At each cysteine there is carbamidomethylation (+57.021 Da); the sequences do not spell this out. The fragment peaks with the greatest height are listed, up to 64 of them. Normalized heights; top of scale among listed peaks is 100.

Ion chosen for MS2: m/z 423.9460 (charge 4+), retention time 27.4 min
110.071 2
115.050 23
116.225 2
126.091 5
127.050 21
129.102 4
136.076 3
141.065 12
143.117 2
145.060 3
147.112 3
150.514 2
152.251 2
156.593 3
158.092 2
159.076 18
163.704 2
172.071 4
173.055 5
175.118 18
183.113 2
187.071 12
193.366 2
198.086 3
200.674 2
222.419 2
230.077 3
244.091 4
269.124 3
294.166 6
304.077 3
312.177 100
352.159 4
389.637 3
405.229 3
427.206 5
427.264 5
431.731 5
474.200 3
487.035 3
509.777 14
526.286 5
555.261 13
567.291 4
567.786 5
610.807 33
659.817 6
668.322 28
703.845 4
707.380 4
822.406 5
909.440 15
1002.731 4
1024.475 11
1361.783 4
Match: GGGDAN(+0.98)SDRPPLQDHR
Est. probability: 0.99
PTMs: deamidation on N6; Chemical formula: C67H105N25O27; Calculated monoisotopic mass: 1691.7612 Da; Precursor error: -3.7 ppm; Explained intensity: 68%; Bond coverage: 12 of 15; Source protein: RNA polymerase II-associated protein 1 (RPAP1, Q9BWH6); Observed mass: 1691.755 Da
Ions assigned: 312.177 (y2), 610.807 (y10²⁺), 668.322 (y11²⁺), 115.050 (b2), 159.076 (int DA-CO), 175.118 (y1), 509.777 (y8²⁺), 555.261 (y4), 187.071 (int DA), 294.166 (y2-H2O), 659.817 (y11-NH3²⁺), 173.055 (int GD), 427.206 (y3), 431.731 (y7²⁺), 567.291 (y9²⁺), 703.845 (y12²⁺), 244.091 (int QD), 172.071 (b3), 230.077 (int GGD), 145.060 (int GD-CO), 156.593 (y2²⁺), 158.092 (y1-NH3), 110.071 (imm. H)

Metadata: In terms of species, the sample is from Homo sapiens. Peptides were produced with trypsin as the protease. Which fragmentation method? HCD.